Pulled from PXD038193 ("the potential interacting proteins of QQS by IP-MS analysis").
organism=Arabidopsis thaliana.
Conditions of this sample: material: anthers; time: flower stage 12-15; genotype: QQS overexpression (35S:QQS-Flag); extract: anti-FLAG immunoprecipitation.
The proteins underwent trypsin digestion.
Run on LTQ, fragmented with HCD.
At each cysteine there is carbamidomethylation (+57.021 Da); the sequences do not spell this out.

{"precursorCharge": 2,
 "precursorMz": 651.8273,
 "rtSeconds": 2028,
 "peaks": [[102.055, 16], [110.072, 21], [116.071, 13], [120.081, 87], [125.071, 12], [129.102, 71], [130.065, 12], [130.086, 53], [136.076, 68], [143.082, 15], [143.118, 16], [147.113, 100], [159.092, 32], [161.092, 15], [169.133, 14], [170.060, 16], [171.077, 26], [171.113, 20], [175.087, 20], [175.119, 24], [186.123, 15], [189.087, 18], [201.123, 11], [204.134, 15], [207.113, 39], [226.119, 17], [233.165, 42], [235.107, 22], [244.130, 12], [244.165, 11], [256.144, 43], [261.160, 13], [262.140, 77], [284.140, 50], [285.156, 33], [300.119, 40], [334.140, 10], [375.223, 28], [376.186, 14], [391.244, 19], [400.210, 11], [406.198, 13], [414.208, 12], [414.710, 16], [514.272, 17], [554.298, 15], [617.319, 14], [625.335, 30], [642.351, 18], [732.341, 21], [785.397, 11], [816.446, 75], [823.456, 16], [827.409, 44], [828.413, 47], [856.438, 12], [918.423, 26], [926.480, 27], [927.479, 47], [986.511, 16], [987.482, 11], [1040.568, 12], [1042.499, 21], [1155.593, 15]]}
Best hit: IFDAALDCLHK (secure, 99%)
Modifications: only the fixed ones
Chemical formula: C58H91N15O17S
Theoretical neutral mass: 1301.6438 Da
Precursor error: -2.9 ppm
Explained intensity: 29%
Bonds covered: 5 of 10
Neutral mass: 1301.640 Da
Explained peaks: 147.11 y1 | 785.40 y6 | 856.44 y7 | 927.48 y8 | 1042.50 y9 | 261.16 b2 | 376.19 b3 | 129.10 y1-H2O | 130.09 y1-NH3 | 233.17 a2 | 334.14 int(FDA) | 110.07 immonium H | 120.08 immonium F